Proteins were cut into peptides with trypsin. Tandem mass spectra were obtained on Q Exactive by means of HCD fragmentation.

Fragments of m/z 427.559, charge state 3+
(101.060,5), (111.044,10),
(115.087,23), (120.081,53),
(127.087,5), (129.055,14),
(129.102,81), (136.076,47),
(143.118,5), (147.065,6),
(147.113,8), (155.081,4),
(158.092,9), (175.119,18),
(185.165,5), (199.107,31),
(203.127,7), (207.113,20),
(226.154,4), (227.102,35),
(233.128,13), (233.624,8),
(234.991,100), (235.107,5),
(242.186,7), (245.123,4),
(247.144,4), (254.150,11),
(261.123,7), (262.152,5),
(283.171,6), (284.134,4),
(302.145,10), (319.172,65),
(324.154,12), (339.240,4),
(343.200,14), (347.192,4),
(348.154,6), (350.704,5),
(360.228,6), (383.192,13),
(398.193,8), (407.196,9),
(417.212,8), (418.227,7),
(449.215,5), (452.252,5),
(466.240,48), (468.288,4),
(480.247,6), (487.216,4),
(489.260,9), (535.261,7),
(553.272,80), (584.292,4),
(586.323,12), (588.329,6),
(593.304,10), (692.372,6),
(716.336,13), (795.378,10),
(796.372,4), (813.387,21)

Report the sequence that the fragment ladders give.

The precursor sits at m/z 427.559 with charge 3+, so the neutral mass is 1279.655 Da.

y ladder from the C-terminus, baseline water + proton = 19.018:
y1 175.119: +156.101 = R
y2 262.152: +87.033 = S
y3 319.172: +57.020 = G
y4 466.240: +147.068 = F
y5 553.272: +87.032 = S
y6 716.336: +163.064 = Y
y7 813.387: +97.051 = P
MH+ - last y ion: 467.28 = an open gap

b ions, from the N-terminus, starting at a proton (1.007):
b2 242.186: +241.179 = perhaps K + L/I (order unknown)
b3 339.240: +97.054 = P

Between the cleavages of b 339.240 and y 813.387, by the precursor mass: 129.04 = E

These singly charged ions give only part of the sequence: {241.179}PEPYSFGSR.

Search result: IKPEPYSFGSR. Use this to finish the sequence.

Gap 241.179 -> IK (241.179)
The whole peptide comes to 1279.656 Da, against 1279.655 measured.

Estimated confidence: high
Ion assignments: F immonium = 120.081; Y immonium = 136.076; y1-NH3 = 158.092; y1 = 175.119; internal PE-CO = 199.107; internal SF-CO = 207.113; internal KP = 226.154; internal PE = 227.102; internal PY-CO = 233.128; y4 2+ = 233.624; internal SF = 235.107; b2 = 242.186; y2-NH3 = 245.123; internal PY = 261.123; y2 = 262.152; b5 2+ = 283.171; y3-NH3 = 302.145; y3 = 319.172; internal PEP = 324.154; b3 = 339.240; internal PYS = 348.154; y7-H2O 2+ = 398.193; y7 2+ = 407.196; y4-NH3 = 449.215; internal KPEP = 452.252; y4 = 466.240; internal PEPY = 487.216; y5-H2O = 535.261; y5 = 553.272; y10 2+ = 584.292; y6 = 716.336; y7-H2O = 795.378; y7 = 813.387